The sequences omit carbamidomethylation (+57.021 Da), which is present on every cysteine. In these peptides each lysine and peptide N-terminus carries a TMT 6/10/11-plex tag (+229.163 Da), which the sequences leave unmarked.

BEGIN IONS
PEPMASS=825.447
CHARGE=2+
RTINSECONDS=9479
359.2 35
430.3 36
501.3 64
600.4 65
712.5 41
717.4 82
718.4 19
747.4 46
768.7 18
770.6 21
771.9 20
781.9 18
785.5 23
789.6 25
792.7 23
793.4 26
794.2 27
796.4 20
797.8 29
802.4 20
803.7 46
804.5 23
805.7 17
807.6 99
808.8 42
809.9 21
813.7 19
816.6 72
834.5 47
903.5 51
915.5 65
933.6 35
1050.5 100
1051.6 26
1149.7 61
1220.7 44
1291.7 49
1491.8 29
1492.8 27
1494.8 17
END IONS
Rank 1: EAAVFSVPVMTNR, 99%
Calculated monoisotopic mass: 1648.8810 Da | Intensity explained: 53% | Cleavages seen: 7 of 12 | Observed mass: 1648.879 Da | Residues the ladder does not order: P8-R13
What each peak is: 717.4 is y6; 903.5 is y8; 1050.5 is y9; 1149.7 is y10; 1220.7 is y11; 1291.7 is y12; 359.2 is b1; 430.3 is b2; 501.3 is b3; 600.4 is b4; 747.4 is b5; 834.5 is b6; 933.6 is b7; 915.5 is b7-H2O; 718.4 is y6 isotope; 1051.6 is y9 isotope

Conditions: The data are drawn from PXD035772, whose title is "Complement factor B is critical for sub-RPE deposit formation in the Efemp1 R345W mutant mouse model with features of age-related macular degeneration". The sample under study is from Mus musculus. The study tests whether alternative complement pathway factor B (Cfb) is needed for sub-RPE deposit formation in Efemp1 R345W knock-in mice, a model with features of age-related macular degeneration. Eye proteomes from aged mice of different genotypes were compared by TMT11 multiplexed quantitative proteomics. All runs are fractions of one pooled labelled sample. For digestion, trypsin was used. Measured on Orbitrap Fusion Lumos (CID). Low-resolution MS/MS; allow 0.5 m/z on fragment masses.